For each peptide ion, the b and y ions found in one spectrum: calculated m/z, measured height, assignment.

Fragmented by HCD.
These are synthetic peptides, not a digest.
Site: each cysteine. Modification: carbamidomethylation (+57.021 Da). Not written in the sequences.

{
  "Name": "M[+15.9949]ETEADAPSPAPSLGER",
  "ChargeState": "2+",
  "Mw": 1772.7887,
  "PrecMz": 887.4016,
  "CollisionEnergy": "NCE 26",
  "peak_list": [
  {"mz": 175.119, "intensity": 0.040, "ion": "y1+"},
  {"mz": 277.085, "intensity": 0.140, "ion": "b2+"},
  {"mz": 361.183, "intensity": 0.070, "ion": "y3+"},
  {"mz": 378.133, "intensity": 0.080, "ion": "b3+"},
  {"mz": 413.725, "intensity": 0.010, "ion": "y8++"},
  {"mz": 474.267, "intensity": 0.020, "ion": "y4+"},
  {"mz": 507.176, "intensity": 0.070, "ion": "b4+"},
  {"mz": 561.299, "intensity": 0.020, "ion": "y5+"},
  {"mz": 578.213, "intensity": 0.080, "ion": "b5+"},
  {"mz": 658.352, "intensity": 0.250, "ion": "y6+"},
  {"mz": 693.240, "intensity": 0.120, "ion": "b6+"},
  {"mz": 729.389, "intensity": 0.020, "ion": "y7+"},
  {"mz": 764.277, "intensity": 0.200, "ion": "b7+"},
  {"mz": 826.442, "intensity": 0.250, "ion": "y8+"},
  {"mz": 913.474, "intensity": 0.080, "ion": "y9+"},
  {"mz": 948.362, "intensity": 0.030, "ion": "b9+"},
  {"mz": 1010.527, "intensity": 1.000, "ion": "y10+"},
  {"mz": 1081.564, "intensity": 0.270, "ion": "y11+"},
  {"mz": 1116.451, "intensity": 0.050, "ion": "b11+"},
  {"mz": 1196.591, "intensity": 0.210, "ion": "y12+"},
  {"mz": 1267.628, "intensity": 0.130, "ion": "y13+"},
  {"mz": 1396.670, "intensity": 0.090, "ion": "y14+"},
  {"mz": 1413.620, "intensity": 0.020, "ion": "b14+"},
  {"mz": 1497.718, "intensity": 0.050, "ion": "y15+"}
]
}

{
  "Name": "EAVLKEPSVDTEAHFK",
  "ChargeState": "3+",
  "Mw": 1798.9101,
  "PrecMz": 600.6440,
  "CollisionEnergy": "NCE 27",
  "peak_list": [
  {"mz": 147.113, "intensity": 0.090, "ion": "y1+"},
  {"mz": 201.087, "intensity": 0.430, "ion": "b2+"},
  {"mz": 294.181, "intensity": 0.220, "ion": "y2+"},
  {"mz": 300.155, "intensity": 0.180, "ion": "b3+"},
  {"mz": 316.164, "intensity": 0.010, "ion": "y5++"},
  {"mz": 366.687, "intensity": 0.280, "ion": "y6++"},
  {"mz": 413.239, "intensity": 0.040, "ion": "b4+"},
  {"mz": 424.201, "intensity": 0.320, "ion": "y7++"},
  {"mz": 427.735, "intensity": 0.020, "ion": "b8++"},
  {"mz": 431.240, "intensity": 0.160, "ion": "y3+"},
  {"mz": 473.735, "intensity": 0.150, "ion": "y8++"},
  {"mz": 502.277, "intensity": 0.340, "ion": "y4+"},
  {"mz": 517.251, "intensity": 0.020, "ion": "y9++"},
  {"mz": 541.334, "intensity": 0.020, "ion": "b5+"},
  {"mz": 565.777, "intensity": 0.260, "ion": "y10++"},
  {"mz": 585.306, "intensity": 0.010, "ion": "b11++"},
  {"mz": 630.299, "intensity": 0.070, "ion": "y11++"},
  {"mz": 631.320, "intensity": 0.320, "ion": "y5+"},
  {"mz": 670.377, "intensity": 0.110, "ion": "b6+"},
  {"mz": 685.346, "intensity": 0.090, "ion": "b13++"},
  {"mz": 694.346, "intensity": 0.450, "ion": "y12++"},
  {"mz": 732.367, "intensity": 0.490, "ion": "y6+"},
  {"mz": 750.888, "intensity": 0.410, "ion": "y13++"},
  {"mz": 753.875, "intensity": 0.030, "ion": "b14++"},
  {"mz": 800.422, "intensity": 0.290, "ion": "y14++"},
  {"mz": 827.410, "intensity": 0.030, "ion": "b15++"},
  {"mz": 835.941, "intensity": 0.080, "ion": "y15++"},
  {"mz": 847.394, "intensity": 1.000, "ion": "y7+"},
  {"mz": 854.462, "intensity": 0.130, "ion": "b8+"},
  {"mz": 946.463, "intensity": 0.160, "ion": "y8+"},
  {"mz": 953.530, "intensity": 0.020, "ion": "b9+"},
  {"mz": 1033.495, "intensity": 0.060, "ion": "y9+"},
  {"mz": 1068.557, "intensity": 0.020, "ion": "b10+"},
  {"mz": 1130.548, "intensity": 0.260, "ion": "y10+"},
  {"mz": 1259.590, "intensity": 0.060, "ion": "y11+"}
]
}

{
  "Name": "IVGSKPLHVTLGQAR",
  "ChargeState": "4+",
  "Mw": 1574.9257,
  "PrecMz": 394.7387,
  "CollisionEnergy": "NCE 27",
  "peak_list": [
  {"mz": 175.119, "intensity": 0.130, "ion": "y1+"},
  {"mz": 213.160, "intensity": 0.270, "ion": "b2+"},
  {"mz": 216.122, "intensity": 0.020, "ion": "y4++"},
  {"mz": 246.156, "intensity": 0.340, "ion": "y2+"},
  {"mz": 270.181, "intensity": 0.010, "ion": "b3+"},
  {"mz": 272.664, "intensity": 0.030, "ion": "y5++"},
  {"mz": 323.188, "intensity": 0.010, "ion": "y6++"},
  {"mz": 344.878, "intensity": 0.020, "ion": "b10+++"},
  {"mz": 372.722, "intensity": 0.030, "ion": "y7++"},
  {"mz": 374.215, "intensity": 0.260, "ion": "y3+"},
  {"mz": 401.580, "intensity": 0.020, "ion": "b12+++"},
  {"mz": 407.247, "intensity": 0.020, "ion": "y11+++"},
  {"mz": 416.756, "intensity": 0.160, "ion": "b8++"},
  {"mz": 431.236, "intensity": 1.000, "ion": "y4+"},
  {"mz": 436.258, "intensity": 0.030, "ion": "y12+++"},
  {"mz": 441.251, "intensity": 0.160, "ion": "y8++"},
  {"mz": 455.265, "intensity": 0.550, "ion": "y13+++"},
  {"mz": 466.290, "intensity": 0.080, "ion": "b9++"},
  {"mz": 488.288, "intensity": 0.410, "ion": "y14+++"},
  {"mz": 497.793, "intensity": 0.020, "ion": "y9++"},
  {"mz": 516.814, "intensity": 0.210, "ion": "b10++"},
  {"mz": 544.320, "intensity": 0.480, "ion": "y5+"},
  {"mz": 546.320, "intensity": 0.380, "ion": "y10++"},
  {"mz": 573.356, "intensity": 0.010, "ion": "b11++"},
  {"mz": 582.361, "intensity": 0.030, "ion": "b6+"},
  {"mz": 601.866, "intensity": 0.050, "ion": "b12++"},
  {"mz": 610.367, "intensity": 0.090, "ion": "y11++"},
  {"mz": 645.368, "intensity": 0.810, "ion": "y6+"},
  {"mz": 653.883, "intensity": 0.050, "ion": "y12++"},
  {"mz": 682.394, "intensity": 0.180, "ion": "y13++"},
  {"mz": 695.445, "intensity": 0.020, "ion": "b7+"},
  {"mz": 701.414, "intensity": 0.020, "ion": "b14++"},
  {"mz": 744.436, "intensity": 0.260, "ion": "y7+"},
  {"mz": 832.504, "intensity": 0.030, "ion": "b8+"},
  {"mz": 881.495, "intensity": 0.030, "ion": "y8+"},
  {"mz": 1091.632, "intensity": 0.020, "ion": "y10+"}
]
}

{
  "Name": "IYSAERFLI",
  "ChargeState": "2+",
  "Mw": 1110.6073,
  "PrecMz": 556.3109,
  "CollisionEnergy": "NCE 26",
  "peak_list": [
  {"mz": 132.102, "intensity": 0.040, "ion": "y1+"},
  {"mz": 245.186, "intensity": 0.020, "ion": "y2+"},
  {"mz": 277.155, "intensity": 0.210, "ion": "b2+"},
  {"mz": 364.187, "intensity": 0.030, "ion": "b3+"},
  {"mz": 434.222, "intensity": 0.030, "ion": "b7++"},
  {"mz": 490.764, "intensity": 0.050, "ion": "b8++"},
  {"mz": 499.769, "intensity": 0.030, "ion": "y8++"},
  {"mz": 548.355, "intensity": 0.020, "ion": "y4+"},
  {"mz": 677.398, "intensity": 0.060, "ion": "y5+"},
  {"mz": 720.367, "intensity": 0.020, "ion": "b6+"},
  {"mz": 748.435, "intensity": 0.110, "ion": "y6+"},
  {"mz": 835.467, "intensity": 1.000, "ion": "y7+"},
  {"mz": 867.436, "intensity": 0.080, "ion": "b7+"},
  {"mz": 980.520, "intensity": 0.090, "ion": "b8+"},
  {"mz": 998.531, "intensity": 0.210, "ion": "y8+"}
]
}

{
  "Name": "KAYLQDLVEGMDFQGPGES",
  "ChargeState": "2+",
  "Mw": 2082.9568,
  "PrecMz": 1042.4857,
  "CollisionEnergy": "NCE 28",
  "peak_list": [
  {"mz": 200.139, "intensity": 0.020, "ion": "b2+"},
  {"mz": 235.092, "intensity": 0.030, "ion": "y2+"},
  {"mz": 292.114, "intensity": 0.030, "ion": "y3+"},
  {"mz": 363.203, "intensity": 0.070, "ion": "b3+"},
  {"mz": 389.167, "intensity": 0.880, "ion": "y4+"},
  {"mz": 446.188, "intensity": 1.000, "ion": "y5+"},
  {"mz": 476.287, "intensity": 0.080, "ion": "b4+"},
  {"mz": 574.247, "intensity": 0.190, "ion": "y6+"},
  {"mz": 604.345, "intensity": 0.100, "ion": "b5+"},
  {"mz": 682.332, "intensity": 0.030, "ion": "b12++"},
  {"mz": 719.372, "intensity": 0.110, "ion": "b6+"},
  {"mz": 721.315, "intensity": 0.070, "ion": "y7+"},
  {"mz": 832.456, "intensity": 0.170, "ion": "b7+"},
  {"mz": 836.342, "intensity": 0.030, "ion": "y8+"},
  {"mz": 848.406, "intensity": 0.060, "ion": "b15++"},
  {"mz": 931.525, "intensity": 0.340, "ion": "b8+"},
  {"mz": 989.964, "intensity": 0.020, "ion": "b18++"},
  {"mz": 1024.404, "intensity": 0.050, "ion": "y10+"},
  {"mz": 1060.567, "intensity": 0.190, "ion": "b9+"},
  {"mz": 1117.589, "intensity": 0.040, "ion": "b10+"},
  {"mz": 1153.447, "intensity": 0.060, "ion": "y11+"},
  {"mz": 1248.629, "intensity": 0.080, "ion": "b11+"},
  {"mz": 1252.515, "intensity": 0.010, "ion": "y12+"},
  {"mz": 1363.656, "intensity": 0.060, "ion": "b12+"},
  {"mz": 1510.725, "intensity": 0.030, "ion": "b13+"},
  {"mz": 1638.783, "intensity": 0.020, "ion": "b14+"},
  {"mz": 1695.805, "intensity": 0.010, "ion": "b15+"}
]
}